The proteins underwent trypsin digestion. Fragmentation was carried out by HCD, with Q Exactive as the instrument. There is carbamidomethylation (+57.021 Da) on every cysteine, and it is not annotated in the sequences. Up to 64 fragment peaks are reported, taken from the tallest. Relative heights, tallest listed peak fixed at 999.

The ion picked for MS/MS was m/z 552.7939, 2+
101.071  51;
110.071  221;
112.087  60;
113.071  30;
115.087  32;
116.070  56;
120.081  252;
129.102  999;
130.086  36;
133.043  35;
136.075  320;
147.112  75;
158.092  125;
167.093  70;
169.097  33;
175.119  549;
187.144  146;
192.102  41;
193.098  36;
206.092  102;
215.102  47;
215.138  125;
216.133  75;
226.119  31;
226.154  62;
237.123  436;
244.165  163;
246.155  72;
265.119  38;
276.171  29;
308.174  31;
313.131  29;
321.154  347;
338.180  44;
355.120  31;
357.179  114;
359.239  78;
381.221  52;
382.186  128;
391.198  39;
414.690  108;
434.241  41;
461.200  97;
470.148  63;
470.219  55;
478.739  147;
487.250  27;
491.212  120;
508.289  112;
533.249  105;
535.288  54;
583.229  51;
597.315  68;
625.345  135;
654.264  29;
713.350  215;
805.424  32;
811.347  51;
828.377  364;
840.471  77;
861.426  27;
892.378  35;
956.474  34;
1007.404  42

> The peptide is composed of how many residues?
It has 9 residues.

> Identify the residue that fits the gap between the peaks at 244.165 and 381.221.
Between the peaks lies a gap of 137.056, matching histidine (H), for which the residue mass is 137.059.

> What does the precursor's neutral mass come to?
1103.573 Da, where the mass equals 2 times (m/z − 1.00728).

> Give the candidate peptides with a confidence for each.
1) TYSKPFHPK (99%)

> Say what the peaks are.
110.071 → imm(H)
120.081 → imm(F)
129.102 → y1-H2O
130.086 → y1-NH3
136.075 → imm(Y)
147.112 → y1
226.154 → y2-H2O
237.123 → a2
244.165 → y2
265.119 → b2
381.221 → y3
382.186 → internal PFH
625.345 → y5
840.471 → y7
861.426 → b7

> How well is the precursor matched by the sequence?
The m/z should be 552.7955 in theory, so the error is -2.8 ppm.

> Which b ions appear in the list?
b2 and b7.

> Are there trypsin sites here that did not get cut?
Zero missed sites.